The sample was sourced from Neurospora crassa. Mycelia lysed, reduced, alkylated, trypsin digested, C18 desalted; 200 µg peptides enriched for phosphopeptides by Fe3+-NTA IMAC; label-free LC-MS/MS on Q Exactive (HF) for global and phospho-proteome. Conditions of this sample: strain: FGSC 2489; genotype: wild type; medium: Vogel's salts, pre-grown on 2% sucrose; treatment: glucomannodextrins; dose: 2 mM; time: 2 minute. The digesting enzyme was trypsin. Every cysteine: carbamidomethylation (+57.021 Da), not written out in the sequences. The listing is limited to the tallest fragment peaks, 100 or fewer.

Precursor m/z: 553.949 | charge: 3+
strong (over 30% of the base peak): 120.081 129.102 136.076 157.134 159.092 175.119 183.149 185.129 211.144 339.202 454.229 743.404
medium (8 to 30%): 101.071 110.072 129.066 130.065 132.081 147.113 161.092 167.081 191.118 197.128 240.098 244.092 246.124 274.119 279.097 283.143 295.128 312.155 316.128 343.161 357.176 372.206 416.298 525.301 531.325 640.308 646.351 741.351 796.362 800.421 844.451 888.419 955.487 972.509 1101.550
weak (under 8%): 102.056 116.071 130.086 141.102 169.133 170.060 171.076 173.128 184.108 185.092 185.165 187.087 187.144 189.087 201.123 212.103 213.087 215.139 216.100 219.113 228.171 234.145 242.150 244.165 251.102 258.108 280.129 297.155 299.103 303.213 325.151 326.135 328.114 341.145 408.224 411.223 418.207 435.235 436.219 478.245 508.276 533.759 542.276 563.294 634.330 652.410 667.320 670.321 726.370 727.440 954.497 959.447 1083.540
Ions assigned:
m/z 175.119: y1
m/z 303.213: y2
m/z 416.298: y3
m/z 531.325: y4
m/z 646.351: y5
m/z 743.404: y6
m/z 372.206: y6++
m/z 844.451: y7
m/z 972.509: y8
m/z 1101.550: y9
m/z 185.129: b2
m/z 954.497: y8-H2O
m/z 955.487: y8-NH3
m/z 478.245: y8-NH3++
m/z 1083.540: y9-H2O
m/z 542.276: y9-H2O++
m/z 670.321: b6-H2O
m/z 157.134: a2
m/z 328.114: PDD internal
m/z 101.071: Imm-Q
m/z 102.056: Imm-E
m/z 159.092: Imm-W
Putative peptide: ALTSWEQTPDDLKR
Estimated probability: 0.99
Formula: C72H114N20O25
Theoretical neutral mass: 1658.8264 Da
Share of listed intensity explained: 36%
Cleavages seen: 10 of 13
Source protein: Small ribosomal subunit protein mS35 (rsm24, Q1K5Z0)
Species: Neurospora crassa
Residues whose order the peaks leave open: A1-L2, T3-W5